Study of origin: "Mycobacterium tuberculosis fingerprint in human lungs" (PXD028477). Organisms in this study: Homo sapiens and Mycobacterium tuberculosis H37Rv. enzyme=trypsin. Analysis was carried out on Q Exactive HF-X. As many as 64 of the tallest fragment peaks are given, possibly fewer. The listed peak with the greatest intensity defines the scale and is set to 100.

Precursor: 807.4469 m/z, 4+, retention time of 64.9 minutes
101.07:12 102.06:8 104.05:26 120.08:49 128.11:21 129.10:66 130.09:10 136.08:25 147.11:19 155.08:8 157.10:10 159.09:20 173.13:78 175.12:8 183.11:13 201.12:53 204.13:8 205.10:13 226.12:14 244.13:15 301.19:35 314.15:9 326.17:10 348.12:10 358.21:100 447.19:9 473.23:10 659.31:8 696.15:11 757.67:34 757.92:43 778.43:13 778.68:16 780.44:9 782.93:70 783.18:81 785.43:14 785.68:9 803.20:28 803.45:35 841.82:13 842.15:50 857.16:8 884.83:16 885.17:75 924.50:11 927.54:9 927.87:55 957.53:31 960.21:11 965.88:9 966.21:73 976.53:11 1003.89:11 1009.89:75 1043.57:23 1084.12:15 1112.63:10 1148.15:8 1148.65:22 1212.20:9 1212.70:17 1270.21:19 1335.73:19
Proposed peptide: VTMDKEGLLLLSRPDRVTIGLLFWDGPGK (strong, 90%)
Chemical formula: C147H240N38O41S; Monoisotopic mass: 3225.7584 Da; Precursor mass error: +0.0 ppm; Cleavages seen: 11 of 28; Protein match: Inter-alpha-trypsin inhibitor heavy chain H4 (ITIH4, Q3T052)
Annotation: 102.06 -> immonium E, 104.05 -> immonium M, 120.08 -> immonium F, 129.10 -> y1-18, 130.09 -> y1-17, 147.11 -> y1, 159.09 -> immonium W, 173.13 -> a2, 183.11 -> b2-18, 201.12 -> b2, 204.13 -> y2, 301.19 -> y3, 314.15 -> b3-18, 348.12 -> TMD internal, 358.21 -> y4, 447.19 -> b4, 473.23 -> y5, 659.31 -> y6, 803.20 -> precursor-17^4, 803.45 -> precursor-17^4 13C, 841.82 -> y23^3, 884.83 -> y24^3, 927.54 -> y25^3, 965.88 -> y26^3